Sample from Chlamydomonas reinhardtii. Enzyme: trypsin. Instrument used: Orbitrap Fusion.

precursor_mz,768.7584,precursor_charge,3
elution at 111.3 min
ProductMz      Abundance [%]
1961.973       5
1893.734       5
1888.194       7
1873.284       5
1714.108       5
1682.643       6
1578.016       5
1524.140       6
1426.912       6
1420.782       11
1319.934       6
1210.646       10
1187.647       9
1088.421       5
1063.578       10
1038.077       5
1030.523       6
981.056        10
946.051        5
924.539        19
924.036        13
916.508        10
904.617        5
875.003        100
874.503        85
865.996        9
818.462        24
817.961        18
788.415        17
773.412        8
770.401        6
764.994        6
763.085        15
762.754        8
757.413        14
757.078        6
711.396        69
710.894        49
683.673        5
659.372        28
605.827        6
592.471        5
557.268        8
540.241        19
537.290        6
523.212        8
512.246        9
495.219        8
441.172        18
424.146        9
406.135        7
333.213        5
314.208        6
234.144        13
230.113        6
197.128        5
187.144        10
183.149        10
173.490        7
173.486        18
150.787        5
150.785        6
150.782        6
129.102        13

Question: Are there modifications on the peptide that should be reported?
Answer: No, none to report.

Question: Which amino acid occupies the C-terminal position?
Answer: Lysine [K].

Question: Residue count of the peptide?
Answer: It contains 21 residues.

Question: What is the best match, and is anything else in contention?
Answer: AGTNNVLTLPIFFKEPTQVSK (prob. 0.99)

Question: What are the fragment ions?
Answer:
234.14 → y2+
333.21 → y3+
659.37 → y6+
788.42 → y7+
916.51 → y8+
1063.58 → y9+
1210.65 → y10+
605.83 → y10++
1420.78 → y12+
710.89 → y12++
817.96 → y14++
874.50 → y15++
924.04 → y16++
981.06 → y17++
1038.08 → y18++
230.11 → b3+
557.27 → b6+
129.10 → y1-H2O+
770.40 → y7-H2O+
866.00 → y15-NH3++
441.17 → b5-NH3+
540.24 → b6-NH3+
762.75 → parent-H2O+++
763.09 → parent-NH3+++
314.21 → VLT internal
711.40 → y12++ 13C
818.46 → y14++ 13C
875.00 → y15++ 13C
924.54 → y16++ 13C